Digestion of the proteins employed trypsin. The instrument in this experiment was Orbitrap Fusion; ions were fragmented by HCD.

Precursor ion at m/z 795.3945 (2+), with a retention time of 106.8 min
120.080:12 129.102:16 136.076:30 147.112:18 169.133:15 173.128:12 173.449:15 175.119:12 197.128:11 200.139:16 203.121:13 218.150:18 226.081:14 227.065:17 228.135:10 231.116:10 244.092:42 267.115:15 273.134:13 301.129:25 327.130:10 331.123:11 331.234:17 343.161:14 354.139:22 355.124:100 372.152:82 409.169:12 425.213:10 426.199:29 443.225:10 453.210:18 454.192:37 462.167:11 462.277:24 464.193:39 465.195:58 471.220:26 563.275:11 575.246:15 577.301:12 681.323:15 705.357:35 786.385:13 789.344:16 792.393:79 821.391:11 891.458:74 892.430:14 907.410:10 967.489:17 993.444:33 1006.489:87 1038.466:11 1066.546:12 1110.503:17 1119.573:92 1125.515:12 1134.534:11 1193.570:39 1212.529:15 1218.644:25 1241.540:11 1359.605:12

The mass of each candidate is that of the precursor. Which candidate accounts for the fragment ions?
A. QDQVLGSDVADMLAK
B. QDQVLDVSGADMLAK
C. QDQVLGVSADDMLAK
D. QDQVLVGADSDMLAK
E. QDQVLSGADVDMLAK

Candidate B, QDQVLDVSGADMLAK.

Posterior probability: 0.99
Matched peaks: 355.124 = b3-NH3+; 1119.573 = y11+; 1006.489 = y10+; 372.152 = b3+; 792.393 = y8+; 891.458 = y9+; 244.092 = b2+; 454.192 = b4-NH3+; 705.357 = y7+; 471.220 = b4+; 1218.644 = y12+; 462.277 = y4+; 354.139 = b3-H2O+; 147.112 = y1+; 218.150 = y2+; 453.210 = b4-H2O+; 227.065 = b2-NH3+; 1110.503 = b11-H2O+; 331.234 = y3+; 200.139 = y2-H2O+; 129.102 = y1-H2O+; 681.323 = b6-H2O+; 226.081 = b2-H2O+; 343.161 = internal DQV; 786.385 = p-H2O++; 577.301 = y5+; 1241.540 = b12-H2O+; 331.123 = internal SGAD; 443.225 = a4+; 228.135 = internal QV